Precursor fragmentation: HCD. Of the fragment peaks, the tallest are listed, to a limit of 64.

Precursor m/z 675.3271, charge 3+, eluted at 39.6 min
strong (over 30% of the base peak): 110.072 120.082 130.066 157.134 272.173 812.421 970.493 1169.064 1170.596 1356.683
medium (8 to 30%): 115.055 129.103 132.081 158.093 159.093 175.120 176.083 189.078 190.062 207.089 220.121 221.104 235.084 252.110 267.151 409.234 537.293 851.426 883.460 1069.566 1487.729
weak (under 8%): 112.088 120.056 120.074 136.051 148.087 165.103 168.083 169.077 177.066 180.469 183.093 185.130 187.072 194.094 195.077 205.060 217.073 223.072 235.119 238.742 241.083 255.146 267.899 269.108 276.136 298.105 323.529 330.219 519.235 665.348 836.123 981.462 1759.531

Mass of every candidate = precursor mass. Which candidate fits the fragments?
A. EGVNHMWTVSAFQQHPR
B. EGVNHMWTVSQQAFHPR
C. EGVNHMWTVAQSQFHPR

EGVNHMWTVSAFQQHPR, listed as A. The b and y ion matches total 13 for A, 10 for B and 9 for C.

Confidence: 99%
Ion assignments: immonium F (120.082); immonium H (110.072); y2 (272.173); y8 (970.493); y6 (812.421); y11 (1356.683); y10 (1170.596); y1 (175.120); internal-NH (252.110); y4 (537.293); y3 (409.234); y1-NH3 (158.093); y7 (883.460); y9 (1069.566); y12 (1487.729); immonium W (159.093); y5 (665.348); internal-FQ (276.136); b5-H2O (519.235); internal-HM (269.108); y2-NH3 (255.146); internal-HP (235.119); b2 (187.072); immonium R-NH3 (112.088)